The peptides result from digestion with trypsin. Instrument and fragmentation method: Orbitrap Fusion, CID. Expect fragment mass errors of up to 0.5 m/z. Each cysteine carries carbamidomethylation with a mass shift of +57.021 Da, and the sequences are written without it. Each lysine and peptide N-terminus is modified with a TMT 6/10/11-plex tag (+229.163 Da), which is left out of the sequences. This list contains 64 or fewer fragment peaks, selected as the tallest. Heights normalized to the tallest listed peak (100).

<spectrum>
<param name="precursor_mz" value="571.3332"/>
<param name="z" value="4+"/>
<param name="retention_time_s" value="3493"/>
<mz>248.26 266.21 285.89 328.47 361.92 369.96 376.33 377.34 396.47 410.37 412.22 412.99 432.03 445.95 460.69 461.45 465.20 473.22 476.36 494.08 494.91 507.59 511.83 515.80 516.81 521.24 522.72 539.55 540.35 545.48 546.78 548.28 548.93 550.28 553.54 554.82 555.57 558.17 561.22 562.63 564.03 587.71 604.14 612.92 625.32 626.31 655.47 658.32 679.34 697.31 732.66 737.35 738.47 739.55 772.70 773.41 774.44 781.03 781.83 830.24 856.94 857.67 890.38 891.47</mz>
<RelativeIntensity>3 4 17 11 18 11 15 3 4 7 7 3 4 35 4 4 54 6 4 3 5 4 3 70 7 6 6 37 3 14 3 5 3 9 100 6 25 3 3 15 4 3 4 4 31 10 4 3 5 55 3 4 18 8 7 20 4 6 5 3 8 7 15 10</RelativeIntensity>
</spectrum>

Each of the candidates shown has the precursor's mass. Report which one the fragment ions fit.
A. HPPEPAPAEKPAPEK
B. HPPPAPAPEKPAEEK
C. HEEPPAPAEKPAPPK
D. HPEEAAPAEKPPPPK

It is C, HEEPPAPAEKPAPPK. Matched b and y ions stand at 3 for A, 6 for B, 24 for C and 13 for D.

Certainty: 99%
Assigned peaks:
285.89 y3^2
361.92 b4^2
369.96 y5^2
376.33 y1
377.34 y1 M+1
445.95 b6^2
465.20 y9^3
473.22 y2
515.80 b10^3
553.54 y12^3
612.92 y7^2
625.32 b3
626.31 b3 M+1
697.31 y9^2
738.47 y5
739.55 y5 M+1
773.41 b10^2
781.03 y11^2
890.38 b6
891.47 b6 M+1